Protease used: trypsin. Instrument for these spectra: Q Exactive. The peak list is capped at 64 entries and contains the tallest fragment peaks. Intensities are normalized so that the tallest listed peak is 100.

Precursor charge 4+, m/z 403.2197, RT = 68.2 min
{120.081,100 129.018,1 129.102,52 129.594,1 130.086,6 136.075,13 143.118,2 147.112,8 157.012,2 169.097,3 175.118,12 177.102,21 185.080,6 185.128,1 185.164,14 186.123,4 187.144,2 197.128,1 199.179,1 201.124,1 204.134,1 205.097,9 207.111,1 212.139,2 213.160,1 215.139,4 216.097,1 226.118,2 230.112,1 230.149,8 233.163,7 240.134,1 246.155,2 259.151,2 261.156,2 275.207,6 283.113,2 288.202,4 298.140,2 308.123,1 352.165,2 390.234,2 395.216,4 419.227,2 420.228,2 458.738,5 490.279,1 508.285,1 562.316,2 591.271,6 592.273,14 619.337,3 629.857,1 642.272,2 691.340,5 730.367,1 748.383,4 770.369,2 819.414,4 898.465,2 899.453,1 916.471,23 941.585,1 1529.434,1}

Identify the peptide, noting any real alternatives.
{"FGFITKPAETQDKK": "99%"}

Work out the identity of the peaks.
120.081 is imm. F; 129.102 is y(1)-H2O; 129.594 is y(2)-NH3++; 130.086 is y(1)-NH3; 147.112 is y(1); 169.097 is PA internal; 177.102 is a(2); 187.144 is IT-CO internal; 197.128 is IT-H2O internal; 205.097 is b(2); 212.139 is TK-H2O internal; 215.139 is IT internal; 230.112 is TQ internal; 230.149 is TK internal; 275.207 is y(2); 298.140 is PAE internal; 352.165 is b(3); 390.234 is y(3); 419.227 is GFIT internal; 458.738 is y(8)++; 619.337 is y(5); 629.857 is y(11)++; 642.272 is PAETQD internal; 730.367 is y(6)-H2O; 748.383 is y(6); 819.414 is y(7); 898.465 is y(8)-H2O; 899.453 is y(8)-NH3; 916.471 is y(8)

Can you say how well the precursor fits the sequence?
The theoretical value, m/z 403.2201, yields a relative error of -0.9 ppm.

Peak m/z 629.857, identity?
m/z 629.857 is due to y(11)++, that is, the last 11 residues (ITKPAETQDKK), charge 2+.

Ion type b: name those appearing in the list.
b2 and b3.